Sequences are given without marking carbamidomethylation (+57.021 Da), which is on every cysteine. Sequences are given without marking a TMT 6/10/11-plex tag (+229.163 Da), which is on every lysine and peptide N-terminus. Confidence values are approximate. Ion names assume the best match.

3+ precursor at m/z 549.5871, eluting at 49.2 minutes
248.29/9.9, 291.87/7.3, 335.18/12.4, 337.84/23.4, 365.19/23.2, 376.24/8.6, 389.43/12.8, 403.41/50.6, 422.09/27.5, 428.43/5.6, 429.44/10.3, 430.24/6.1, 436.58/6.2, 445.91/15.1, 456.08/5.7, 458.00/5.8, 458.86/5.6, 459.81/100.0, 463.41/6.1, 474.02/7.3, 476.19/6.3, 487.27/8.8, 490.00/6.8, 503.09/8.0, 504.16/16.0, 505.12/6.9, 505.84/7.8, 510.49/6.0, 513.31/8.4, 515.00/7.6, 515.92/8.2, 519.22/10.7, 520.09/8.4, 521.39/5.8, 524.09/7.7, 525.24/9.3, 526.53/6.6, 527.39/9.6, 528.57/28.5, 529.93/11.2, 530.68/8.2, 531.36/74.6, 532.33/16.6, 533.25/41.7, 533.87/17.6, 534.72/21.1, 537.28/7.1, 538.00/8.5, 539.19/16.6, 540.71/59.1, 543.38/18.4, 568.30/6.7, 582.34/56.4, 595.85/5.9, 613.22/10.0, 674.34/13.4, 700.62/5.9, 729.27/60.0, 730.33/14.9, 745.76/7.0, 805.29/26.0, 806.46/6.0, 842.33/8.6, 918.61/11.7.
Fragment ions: 335.18 is y2, 422.09 is y3, 582.34 is y4, 729.27 is y5, 365.19 is y5²⁺, 842.33 is y6, 487.27 is y7²⁺, 515.92 is y8²⁺, 674.34 is b4, 337.84 is b4²⁺, 805.29 is b5, 403.41 is b5²⁺, 918.61 is b6, 459.81 is b6²⁺, 533.25 is b7²⁺, 613.22 is b8²⁺, 730.33 is y5 iso1, 806.46 is b5 iso1
Candidate peptides:
1) HSYGMLFCSCR - 99%
Modified residues: only the fixed ones | Formula: C67[13C]4H108N19[15N]O19S3 | Calculated monoisotopic mass: 1645.7366 Da | Backbone bonds with an ion: 7 of 10 | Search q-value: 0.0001 | Protein: GDNF family receptor alpha-1 (GFRA1, P56159) | Protein positions: 207-217 | Neutral mass: 1645.739 Da

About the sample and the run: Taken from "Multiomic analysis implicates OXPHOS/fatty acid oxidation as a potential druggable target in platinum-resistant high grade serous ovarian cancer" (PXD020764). The biological source of the sample is Homo sapiens. Conditions of this sample: material: cells; health: high grade serous ovarian cancer; extract: acetyl-lysine peptide enrichment (acetylome); multiplexed conditions: cell line pairs (platinum-sensitive and resistant), carboplatin 8 h, 24 h or vehicle, plus bridge channel. Digestion enzyme: trypsin. Which instrument and fragmentation? Orbitrap Fusion and CID. Low-resolution MS/MS; allow 0.5 m/z on fragment masses.